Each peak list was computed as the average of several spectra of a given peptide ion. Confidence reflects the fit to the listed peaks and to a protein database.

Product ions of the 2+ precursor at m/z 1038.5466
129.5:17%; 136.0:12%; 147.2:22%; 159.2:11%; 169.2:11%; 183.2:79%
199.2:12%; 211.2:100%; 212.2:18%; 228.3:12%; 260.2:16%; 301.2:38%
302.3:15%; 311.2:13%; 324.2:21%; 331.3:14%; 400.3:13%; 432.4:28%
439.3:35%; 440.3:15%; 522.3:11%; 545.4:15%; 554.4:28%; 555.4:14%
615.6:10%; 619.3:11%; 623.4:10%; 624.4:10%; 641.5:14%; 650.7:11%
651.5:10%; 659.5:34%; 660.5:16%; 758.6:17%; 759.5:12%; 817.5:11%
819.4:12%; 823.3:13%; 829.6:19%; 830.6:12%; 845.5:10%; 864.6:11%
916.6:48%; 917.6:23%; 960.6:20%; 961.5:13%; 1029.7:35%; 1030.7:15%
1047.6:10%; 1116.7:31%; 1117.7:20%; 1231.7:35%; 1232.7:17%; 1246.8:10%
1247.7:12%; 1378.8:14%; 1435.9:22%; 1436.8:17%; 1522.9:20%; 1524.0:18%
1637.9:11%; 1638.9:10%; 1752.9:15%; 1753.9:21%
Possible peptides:
* PLIDDSGFDSISAVNLTAIK | almost certain
Chemical formula: C92H150N22O32
Theoretical neutral mass: 2075.0787 Da
Intensity explained: 70%
Bond coverage: 18 of 19
Residues the ladder does not order: P1-L2
Annotation: 147.2 y1; 183.2 a2; 211.2 b2; 260.2 y2; 324.2 b3; 331.3 y3; 432.4 y4; 439.3 b4; 545.4 y5; 554.4 b5; 623.4 b6-18; 641.5 b6 or y6-18; 659.5 y6; 660.5 y6 isotope; 758.6 y7; 817.5 a8; 819.4 y16^2+; 829.6 y8; 830.6 y8 isotope; 845.5 b8; 916.6 y9; 917.6 y9 isotope; 960.6 b9; 961.5 b9 isotope; 1047.6 b10; 1116.7 y11; 1117.7 y11 isotope; 1231.7 y12; 1232.7 y12 isotope; 1247.7 b12; 1378.8 y13; 1435.9 y14; 1436.8 y14 isotope; 1522.9 y15; 1524.0 y15 isotope; 1637.9 y16; 1638.9 y16 isotope; 1752.9 y17

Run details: Material from Zea mays was analysed. Fragmentation mode: HCD. Fragments were measured at unit resolution, so match them within 0.5 m/z.